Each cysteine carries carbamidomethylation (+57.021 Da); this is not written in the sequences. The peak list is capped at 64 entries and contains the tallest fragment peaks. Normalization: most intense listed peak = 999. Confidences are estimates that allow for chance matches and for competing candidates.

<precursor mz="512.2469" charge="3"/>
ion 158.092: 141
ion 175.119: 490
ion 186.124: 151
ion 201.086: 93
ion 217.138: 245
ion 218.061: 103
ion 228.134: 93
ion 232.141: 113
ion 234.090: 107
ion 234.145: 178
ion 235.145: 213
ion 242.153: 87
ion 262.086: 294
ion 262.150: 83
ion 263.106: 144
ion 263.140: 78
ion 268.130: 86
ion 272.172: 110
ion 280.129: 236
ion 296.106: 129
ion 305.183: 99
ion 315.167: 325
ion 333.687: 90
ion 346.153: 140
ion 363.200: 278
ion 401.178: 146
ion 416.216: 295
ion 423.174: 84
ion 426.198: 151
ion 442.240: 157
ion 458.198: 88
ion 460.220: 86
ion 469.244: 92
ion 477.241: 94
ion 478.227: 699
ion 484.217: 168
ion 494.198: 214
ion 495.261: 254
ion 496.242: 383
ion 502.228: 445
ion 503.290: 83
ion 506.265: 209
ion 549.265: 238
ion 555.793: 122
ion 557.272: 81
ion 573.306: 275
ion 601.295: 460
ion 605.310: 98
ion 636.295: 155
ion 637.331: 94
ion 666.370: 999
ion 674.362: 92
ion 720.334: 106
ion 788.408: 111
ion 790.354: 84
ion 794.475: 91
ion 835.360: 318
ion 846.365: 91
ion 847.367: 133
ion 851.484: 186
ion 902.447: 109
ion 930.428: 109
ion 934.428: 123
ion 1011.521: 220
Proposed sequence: TCYVCGKPGHISR (almost certain)
Modified residues: only the fixed ones | Theoretical neutral mass: 1533.7181 Da | Cleavages seen: 8 of 12 | Protein match: CCHC-type domain-containing protein (692655, A0A8R2G7H9) | Species: Bombyx mori | Observed mass: 1533.719 Da
What each peak is:
mz,ion
666.37,y6
175.12,y1
262.09,b2
495.26,y4-NH3
1011.52,y9
506.27,y9 2+
851.48,y8
158.09,y1-NH3
346.15,internal CGK
555.79,y10 2+
234.09,a2
637.33,y11 2+
794.48,y7
333.69,y6 2+
423.17,internal CYV
262.15,y2
Probably co-isolated: RDETVVDDYHGTK [z=3] - y3 305.18, b3 401.18, y4 442.24, b4 502.23, b5 601.30, y5 605.31, y6 720.33, y7 835.36, y8 934.43

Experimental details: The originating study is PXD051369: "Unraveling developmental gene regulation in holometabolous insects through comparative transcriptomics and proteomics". In terms of species, the sample is from Bombyx mori. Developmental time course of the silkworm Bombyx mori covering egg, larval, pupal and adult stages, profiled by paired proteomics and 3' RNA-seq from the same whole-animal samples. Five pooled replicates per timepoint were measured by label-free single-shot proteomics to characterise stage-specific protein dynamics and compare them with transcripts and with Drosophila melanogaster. Recorded for this sample: material: whole animal; time: egg, freshly laid (white); stage: egg. The proteins had been digested by trypsin. Measured on Orbitrap Exploris 480 (HCD).